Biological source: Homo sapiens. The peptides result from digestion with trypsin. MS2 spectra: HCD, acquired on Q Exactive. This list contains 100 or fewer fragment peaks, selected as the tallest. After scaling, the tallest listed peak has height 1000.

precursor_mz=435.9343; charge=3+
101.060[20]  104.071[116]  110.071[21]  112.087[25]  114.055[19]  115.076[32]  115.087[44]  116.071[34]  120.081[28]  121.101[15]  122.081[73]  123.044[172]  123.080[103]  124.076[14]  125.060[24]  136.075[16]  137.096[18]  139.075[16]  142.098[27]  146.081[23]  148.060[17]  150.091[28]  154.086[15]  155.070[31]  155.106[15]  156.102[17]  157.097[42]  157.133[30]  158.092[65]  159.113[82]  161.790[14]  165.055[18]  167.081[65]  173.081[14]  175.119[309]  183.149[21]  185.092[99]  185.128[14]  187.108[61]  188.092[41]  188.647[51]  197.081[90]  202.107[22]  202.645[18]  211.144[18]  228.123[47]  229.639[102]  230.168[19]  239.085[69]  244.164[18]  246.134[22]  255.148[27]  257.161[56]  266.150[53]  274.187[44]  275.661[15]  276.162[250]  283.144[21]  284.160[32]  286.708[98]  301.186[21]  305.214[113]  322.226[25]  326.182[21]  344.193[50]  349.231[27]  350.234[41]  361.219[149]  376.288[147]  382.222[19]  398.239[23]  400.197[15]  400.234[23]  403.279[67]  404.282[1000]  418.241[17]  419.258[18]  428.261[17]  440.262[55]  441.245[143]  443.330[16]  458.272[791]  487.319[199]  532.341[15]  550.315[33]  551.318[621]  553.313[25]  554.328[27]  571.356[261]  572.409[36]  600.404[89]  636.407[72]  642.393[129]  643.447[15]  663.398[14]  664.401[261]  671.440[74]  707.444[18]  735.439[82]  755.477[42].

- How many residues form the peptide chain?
  The peptide has 9 residues.

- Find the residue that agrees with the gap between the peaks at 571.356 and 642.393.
  Subtraction gives 71.037, which matches the residue mass of alanine (A) (71.037).

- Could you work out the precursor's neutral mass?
  1304.781 Da, obtained as 3 × (m/z − 1.00728).

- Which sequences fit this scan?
  [TMTpro]-VM[Oxidation]LALPSVR
How sure: almost certain

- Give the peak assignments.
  {"175.119": "y_1", "274.187": "y_2", "361.219": "y_3", "458.272": "y_4", "229.639": "y_4++", "571.356": "y_5", "642.393": "y_6", "755.477": "y_7", "404.282": "b_1", "551.318": "b_2", "664.401": "b_3", "735.439": "b_4", "158.092": "y_1-NH3", "257.161": "y_2-NH3", "344.193": "y_3-NH3", "440.262": "y_4-H2O", "441.245": "y_4-NH3", "554.328": "y_5-NH3", "487.319": "b_2-CH4SO", "600.404": "b_3-CH4SO", "671.440": "b_4-CH4SO", "376.288": "a_1", "636.407": "a_3", "707.444": "a_4", "157.097": "int. PS-CO", "157.133": "int. LA-CO", "159.113": "int. SV-CO", "167.081": "int. PS-H2O", "183.149": "int. LP-CO", "185.092": "int. PS", "185.128": "int. LA", "187.108": "int. SV", "211.144": "int. LP", "266.150": "int. PSV-H2O", "284.160": "int. PSV", "112.087": "Imm-R-NH3", "305.214": "cleaved tag"}

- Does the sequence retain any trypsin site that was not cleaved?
  None present.

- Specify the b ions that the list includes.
  b1, b2, b3 and b4.